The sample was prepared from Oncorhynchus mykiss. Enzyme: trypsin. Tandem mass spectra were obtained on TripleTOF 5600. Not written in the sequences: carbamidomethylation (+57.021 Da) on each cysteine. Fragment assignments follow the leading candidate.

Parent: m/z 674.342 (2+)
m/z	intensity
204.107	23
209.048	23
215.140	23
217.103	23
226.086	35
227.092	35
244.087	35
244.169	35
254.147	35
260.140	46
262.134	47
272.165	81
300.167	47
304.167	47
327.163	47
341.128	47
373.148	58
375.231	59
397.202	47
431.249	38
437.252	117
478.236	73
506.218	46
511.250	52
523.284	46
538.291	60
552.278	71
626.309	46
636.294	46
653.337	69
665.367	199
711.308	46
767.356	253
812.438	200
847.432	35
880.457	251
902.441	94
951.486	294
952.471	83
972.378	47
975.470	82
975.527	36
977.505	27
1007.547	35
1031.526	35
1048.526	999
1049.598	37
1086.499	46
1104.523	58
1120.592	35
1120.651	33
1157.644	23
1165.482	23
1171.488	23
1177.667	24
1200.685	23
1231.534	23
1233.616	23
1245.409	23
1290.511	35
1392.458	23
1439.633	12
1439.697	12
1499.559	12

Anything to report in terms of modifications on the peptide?
The answer is no.

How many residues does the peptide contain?
The peptide has 12 residues.

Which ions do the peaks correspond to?
a3	272.165
y3	375.231
b4	397.202
y4	538.291
y6	767.356
y7	880.457
y8	951.486
y9-NH3	1031.526
y9	1048.526

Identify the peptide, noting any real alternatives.
1. EGIPALDNYLDK - 99%

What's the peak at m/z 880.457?
The peak at m/z 880.457 is y7: the last 7 residues (LDNYLDK), charge 1+.

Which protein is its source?
Elongation factor 2 (LOC110521428, A0A8C7QJP9), residues 920 to 931 (shared; other genes: 10).